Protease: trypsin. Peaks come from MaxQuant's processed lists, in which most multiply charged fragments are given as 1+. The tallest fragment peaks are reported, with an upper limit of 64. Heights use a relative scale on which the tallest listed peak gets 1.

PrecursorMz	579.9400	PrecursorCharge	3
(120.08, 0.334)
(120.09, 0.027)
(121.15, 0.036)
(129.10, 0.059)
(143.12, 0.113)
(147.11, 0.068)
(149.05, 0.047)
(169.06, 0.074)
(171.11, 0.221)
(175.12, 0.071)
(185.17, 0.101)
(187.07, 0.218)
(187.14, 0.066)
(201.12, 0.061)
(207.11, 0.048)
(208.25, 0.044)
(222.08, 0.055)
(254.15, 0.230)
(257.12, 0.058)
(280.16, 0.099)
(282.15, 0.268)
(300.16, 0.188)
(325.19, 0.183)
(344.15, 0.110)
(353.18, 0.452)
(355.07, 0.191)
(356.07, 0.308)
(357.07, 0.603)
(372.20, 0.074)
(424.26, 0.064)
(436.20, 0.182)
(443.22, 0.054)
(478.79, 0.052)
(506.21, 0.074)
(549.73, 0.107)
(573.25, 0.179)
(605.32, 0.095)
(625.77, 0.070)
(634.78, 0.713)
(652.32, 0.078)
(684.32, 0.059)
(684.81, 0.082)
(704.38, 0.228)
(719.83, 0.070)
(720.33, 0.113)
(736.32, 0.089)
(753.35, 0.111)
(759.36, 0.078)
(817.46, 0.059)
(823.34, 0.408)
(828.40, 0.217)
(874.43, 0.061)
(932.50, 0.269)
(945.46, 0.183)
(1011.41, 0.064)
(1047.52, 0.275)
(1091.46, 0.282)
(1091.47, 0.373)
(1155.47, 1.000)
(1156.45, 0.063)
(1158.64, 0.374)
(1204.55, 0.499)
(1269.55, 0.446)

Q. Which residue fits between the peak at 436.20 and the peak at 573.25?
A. The distance between the peaks is 137.05, which fits the residue mass of histidine (H), 137.06.

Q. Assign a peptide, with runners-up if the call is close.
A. EGIAVLGSGMSYHNM(ox)R
P(correct): 0.99

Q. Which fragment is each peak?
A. 1155.47 is y10, 634.78 is y11^2+, 1204.55 is y11-64, 353.18 is b4-18, 823.34 is y6, 1091.47 is y10-64, 282.15 is b3-18, 187.07 is b2, 300.16 is b3, 436.20 is y3, 573.25 is y4, 549.73 is y9^2+, 736.32 is y5, 506.21 is y8^2+, 372.20 is y3-64, 169.06 is b2-18, 175.12 is y1, 625.77 is y11-18^2+, 719.83 is y13^2+, 1011.41 is y8, 684.32 is y12^2+

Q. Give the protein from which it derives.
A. 4,5-DOPA dioxygenase extradiol-like (LOC113492268, A0A7E5VB48, Trichoplusia ni), residues 199 to 214; it is shared, with other genes numbering 1.

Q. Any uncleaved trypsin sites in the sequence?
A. No, none.

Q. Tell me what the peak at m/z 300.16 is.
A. The ion observed at m/z 300.16 is b3. It represents the first 3 residues (EGI), charge 1+.